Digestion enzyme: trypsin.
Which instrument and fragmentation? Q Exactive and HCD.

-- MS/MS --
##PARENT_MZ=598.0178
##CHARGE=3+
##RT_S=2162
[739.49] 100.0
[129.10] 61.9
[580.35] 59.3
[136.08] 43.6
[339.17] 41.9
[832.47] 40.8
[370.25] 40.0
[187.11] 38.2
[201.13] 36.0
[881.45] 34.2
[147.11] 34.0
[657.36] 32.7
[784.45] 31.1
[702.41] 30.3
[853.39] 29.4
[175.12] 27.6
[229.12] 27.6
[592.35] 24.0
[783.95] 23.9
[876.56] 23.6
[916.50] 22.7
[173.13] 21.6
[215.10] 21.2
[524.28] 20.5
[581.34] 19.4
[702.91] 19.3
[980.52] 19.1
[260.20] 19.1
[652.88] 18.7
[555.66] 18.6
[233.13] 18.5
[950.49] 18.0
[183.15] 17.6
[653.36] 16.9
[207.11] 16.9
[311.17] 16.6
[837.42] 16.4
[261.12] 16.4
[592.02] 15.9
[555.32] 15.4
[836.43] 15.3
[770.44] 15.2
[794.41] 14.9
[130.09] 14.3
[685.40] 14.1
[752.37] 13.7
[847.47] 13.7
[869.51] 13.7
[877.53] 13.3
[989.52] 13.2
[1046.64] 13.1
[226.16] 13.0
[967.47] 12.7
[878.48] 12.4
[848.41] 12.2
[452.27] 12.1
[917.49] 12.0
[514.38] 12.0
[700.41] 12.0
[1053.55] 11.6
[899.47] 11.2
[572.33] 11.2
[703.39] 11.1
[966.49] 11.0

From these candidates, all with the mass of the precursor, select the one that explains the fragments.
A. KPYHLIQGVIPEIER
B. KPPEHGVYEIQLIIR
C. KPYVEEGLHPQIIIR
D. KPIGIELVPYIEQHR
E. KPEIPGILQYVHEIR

The answer is C, KPYVEEGLHPQIIIR. The number of matched b and y ions is 4 for A, 4 for B, 11 for C, 3 for D and 4 for E.

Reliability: 0.99
What each peak is:
y1 175.12
y4 514.38
y6 739.49
y6++ 370.25
y7 876.56
y9 1046.64
y11++ 652.88
y12++ 702.41
y13++ 783.95
y14++ 832.47
y14+++ 555.32
b2 226.16
b8 916.50
b9 1053.55
b8-NH3 899.47
p-H2O+++ 592.02
p-NH3+++ 592.35
Imm-Y 136.08
y14+++ isotope 555.66
y13++ isotope 784.45